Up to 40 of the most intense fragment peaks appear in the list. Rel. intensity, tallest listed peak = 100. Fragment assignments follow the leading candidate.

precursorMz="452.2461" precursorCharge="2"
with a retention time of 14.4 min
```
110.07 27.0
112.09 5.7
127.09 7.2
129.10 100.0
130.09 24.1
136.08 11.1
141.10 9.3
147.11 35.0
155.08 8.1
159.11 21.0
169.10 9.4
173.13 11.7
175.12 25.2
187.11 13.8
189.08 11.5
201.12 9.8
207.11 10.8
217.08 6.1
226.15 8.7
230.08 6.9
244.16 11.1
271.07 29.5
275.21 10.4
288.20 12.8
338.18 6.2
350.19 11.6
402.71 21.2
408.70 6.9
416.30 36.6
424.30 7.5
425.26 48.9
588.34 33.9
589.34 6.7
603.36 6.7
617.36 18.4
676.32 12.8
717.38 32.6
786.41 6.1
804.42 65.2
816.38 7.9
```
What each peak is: 129.10 (y1-18); 804.42 (y7); 416.30 (y3); 147.11 (y1); 588.34 (y5); 717.38 (y6); 130.09 (y1-17); 402.71 (y7^2); 159.11 (a2); 187.11 (b2); 350.19 (y6-18^2); 189.08 (int SE-28); 169.10 (b2-18); 217.08 (int SE); 786.41 (y7-18); 112.09 (Imm-R-17)
Best match: VSEGDLRK
Probability: 99%
Competing matches: -
Mods: none | Monoisotopic mass: 902.4821 Da | Bonds covered: 5 of 7 | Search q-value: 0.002 | Taxon: Homo sapiens | Measured neutral mass: 902.478 Da | Stretches of unproven order: G4-D5, L6-R7

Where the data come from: The biological source of the sample is Homo sapiens. The study looks for interaction partners that may mediate oncogenesis driven by the FGFR3-TACC3 fusion in lung cancer. FLAG immunoprecipitates from A549 cells expressing FGFR3 or one of two FGFR3-TACC3 fusion variants (FTS, FTL) were analysed by label-free quantitative proteomics. Recorded for this sample: strain: A549; material: cell lysate immunoprecipitate; extract: anti-FLAG immunoprecipitation. The peptides come from proteins digested with trypsin. MS2 spectra: HCD, acquired on Orbitrap Exploris 480.